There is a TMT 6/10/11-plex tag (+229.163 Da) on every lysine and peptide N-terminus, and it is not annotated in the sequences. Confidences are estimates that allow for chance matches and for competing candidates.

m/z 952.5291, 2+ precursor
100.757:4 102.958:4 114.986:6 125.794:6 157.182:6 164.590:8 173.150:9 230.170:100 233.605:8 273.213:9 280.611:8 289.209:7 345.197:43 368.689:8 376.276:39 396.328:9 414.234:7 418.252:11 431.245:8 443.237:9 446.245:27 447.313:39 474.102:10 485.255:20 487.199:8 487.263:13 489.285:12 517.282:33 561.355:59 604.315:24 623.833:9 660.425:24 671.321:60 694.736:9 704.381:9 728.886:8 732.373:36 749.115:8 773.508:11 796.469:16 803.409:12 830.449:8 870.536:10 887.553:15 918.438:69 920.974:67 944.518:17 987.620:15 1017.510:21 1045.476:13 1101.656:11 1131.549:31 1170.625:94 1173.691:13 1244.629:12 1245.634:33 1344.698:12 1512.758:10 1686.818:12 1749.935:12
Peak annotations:
- y1 +K, 376.28
- y2 +A, 447.31
- y3 +N, 561.36
- y4 +V, 660.43
- y5 +L, 773.51
- y6 +N, 887.55
- y8 +DV, 1101.66
- b1 +D, 345.20
- b2 +T, 446.25
- b3 +A, 517.28
- b4 +S, 604.32
- b5 +Q, 732.37
- b6 +A, 803.41
- b7 +D, 918.44
- b8 +V, 1017.51
- b9 +N, 1131.55
- b10 +L, 1244.63
- a2, 418.25
- a3, 489.29
- a5, 704.38
- cleaved tag, 230.17
Proposed sequence: DTASQADVNLVNAK
ID confidence: very high, 99%
Molecular formula: C75[13C]8H140N20[15N]2O28
Explained intensity: 52%
Cleavages seen: 13 of 13
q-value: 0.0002
Neutral mass: 1903.044 Da

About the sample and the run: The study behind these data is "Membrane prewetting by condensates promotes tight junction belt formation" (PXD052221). Sample: Canis lupus familiaris. Conditions of this sample: strain: MDCK-II. Enzymatic digestion was performed using trypsin. Measurements were performed with Orbitrap Fusion Lumos as the instrument.